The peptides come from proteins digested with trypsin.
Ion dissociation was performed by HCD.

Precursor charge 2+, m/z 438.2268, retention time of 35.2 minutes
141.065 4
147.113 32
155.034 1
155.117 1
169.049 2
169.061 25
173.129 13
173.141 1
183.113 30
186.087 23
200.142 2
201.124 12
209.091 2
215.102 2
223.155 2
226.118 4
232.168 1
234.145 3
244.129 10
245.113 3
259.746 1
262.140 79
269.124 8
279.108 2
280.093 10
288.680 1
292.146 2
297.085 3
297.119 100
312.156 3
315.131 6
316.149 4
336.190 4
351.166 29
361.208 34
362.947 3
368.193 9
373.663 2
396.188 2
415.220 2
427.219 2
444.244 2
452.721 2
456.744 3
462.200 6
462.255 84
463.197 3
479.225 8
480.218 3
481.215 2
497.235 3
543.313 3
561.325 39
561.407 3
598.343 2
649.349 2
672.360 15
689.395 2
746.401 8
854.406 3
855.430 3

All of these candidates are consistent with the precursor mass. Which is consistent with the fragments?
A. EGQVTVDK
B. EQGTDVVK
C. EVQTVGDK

A, i.e. EGQVTVDK. In terms of matched b and y ions, the counts are 7 for A, 4 for B and 3 for C.

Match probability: 0.99
Identified fragments: 297.119: b3-H2O, 462.255: y4, 262.140: y2, 561.325: y5, 361.208: y3, 147.113: y1, 183.113: internal VT-H2O, 169.061: b2-H2O, 186.087: internal GQ, 672.360: y6-NH3, 173.129: internal VT-CO, 201.124: internal VT, 244.129: y2-H2O, 746.401: y7, 315.131: b3, 316.149: internal TVD, 336.190: y6-H2O^2+, 245.113: y2-NH3, 543.313: y5-H2O, 497.235: b5-H2O, 415.220: internal VTVD, 444.244: y4-H2O, 396.188: b4-H2O, 215.102: internal VD